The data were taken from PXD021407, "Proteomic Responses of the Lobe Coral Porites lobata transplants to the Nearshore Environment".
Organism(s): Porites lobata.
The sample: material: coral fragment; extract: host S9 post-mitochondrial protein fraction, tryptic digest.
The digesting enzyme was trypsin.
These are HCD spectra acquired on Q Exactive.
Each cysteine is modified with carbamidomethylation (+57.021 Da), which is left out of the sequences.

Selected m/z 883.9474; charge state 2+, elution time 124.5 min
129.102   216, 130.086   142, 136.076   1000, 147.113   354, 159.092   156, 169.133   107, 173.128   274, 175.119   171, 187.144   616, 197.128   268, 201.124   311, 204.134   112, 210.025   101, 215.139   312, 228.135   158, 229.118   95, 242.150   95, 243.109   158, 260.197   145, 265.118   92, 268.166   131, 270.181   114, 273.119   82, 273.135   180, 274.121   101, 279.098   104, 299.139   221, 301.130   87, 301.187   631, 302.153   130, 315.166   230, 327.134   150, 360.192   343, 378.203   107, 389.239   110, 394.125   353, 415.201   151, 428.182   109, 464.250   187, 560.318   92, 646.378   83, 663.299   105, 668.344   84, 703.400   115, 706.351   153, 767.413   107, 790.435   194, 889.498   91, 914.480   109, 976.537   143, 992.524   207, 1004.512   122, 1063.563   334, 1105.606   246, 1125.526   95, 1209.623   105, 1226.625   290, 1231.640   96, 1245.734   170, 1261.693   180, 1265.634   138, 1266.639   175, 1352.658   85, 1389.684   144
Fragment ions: 147.113: y1 +K, 260.197: y2 +L, 389.239: y3 +E, 703.400: y6 +SNL, 790.435: y7 +S, 889.498: y8 +V, 976.537: y9 +S, 1063.563: y10 +S, 1226.625: y11 +Y, 1389.684: y12 +Y, 215.139: b2 +IT, 378.203: b3 +Y, 129.102: y1-H2O, 130.086: y1-NH3, 197.128: b2-H2O, 360.192: b3-H2O, 187.144: a2, 315.166: internal SNL, 428.182: internal TYY, 136.076: Y immonium
Assignment: ITYYYSSVSSNLELK - near certain, 99%
Modified residues: none | Mass error: +1.6 ppm | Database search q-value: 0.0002 | Protein's organism: Porites lobata | Residues whose order the peaks leave open: I1-T2, S10-L12